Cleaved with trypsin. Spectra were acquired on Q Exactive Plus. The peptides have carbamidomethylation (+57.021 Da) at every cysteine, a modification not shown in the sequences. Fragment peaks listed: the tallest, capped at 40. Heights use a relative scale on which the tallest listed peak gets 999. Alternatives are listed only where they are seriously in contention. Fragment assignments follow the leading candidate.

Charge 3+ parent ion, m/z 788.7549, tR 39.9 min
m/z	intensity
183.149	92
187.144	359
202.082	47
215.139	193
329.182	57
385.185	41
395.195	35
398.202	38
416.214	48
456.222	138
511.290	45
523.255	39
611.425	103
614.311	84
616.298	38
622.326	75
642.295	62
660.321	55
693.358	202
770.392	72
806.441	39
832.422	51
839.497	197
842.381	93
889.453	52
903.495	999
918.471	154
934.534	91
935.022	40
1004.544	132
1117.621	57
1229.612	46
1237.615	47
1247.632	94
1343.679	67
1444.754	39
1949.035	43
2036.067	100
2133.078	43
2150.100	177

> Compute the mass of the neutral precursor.
2363.243 Da; that is (m/z − 1.00728) times 3.

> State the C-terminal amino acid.
Residue: lysine (K).

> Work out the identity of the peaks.
y3 +M(+15.99)TK (395.195); y4 +Q (523.255); y5 +V (622.326); y6 +A (693.358); y7 +I (806.441); y8 +P (903.495); y9 +T (1004.544); y10 +L (1117.621); y16 2+ (918.471); y17 +L (1949.035); y18 +S (2036.067); y19 +N (2150.100); b2 +TL (215.139); b3 +N (329.182); b4 +S (416.214); b11 (1247.632); y8-CH4SO (839.497); y19-NH3 (2133.078); b4-H2O (398.202); b5-H2O (511.290); b11-H2O (1229.612); b12-NH3 (1343.679); a2 (187.144); NS internal (202.082)

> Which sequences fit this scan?
TLNSLEDKAFQLTPIAVQM(+15.99)TK 99%

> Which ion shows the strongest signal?
It is y8 at m/z 903.495: the last 8 residues (PIAVQMTK), charge 1+.

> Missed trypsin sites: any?
Missed cleavages: 1; C-terminal to K8.

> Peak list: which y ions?
y3, y4, y5, y6, y7, y8, y9, y10, y16, y17, y18 and y19.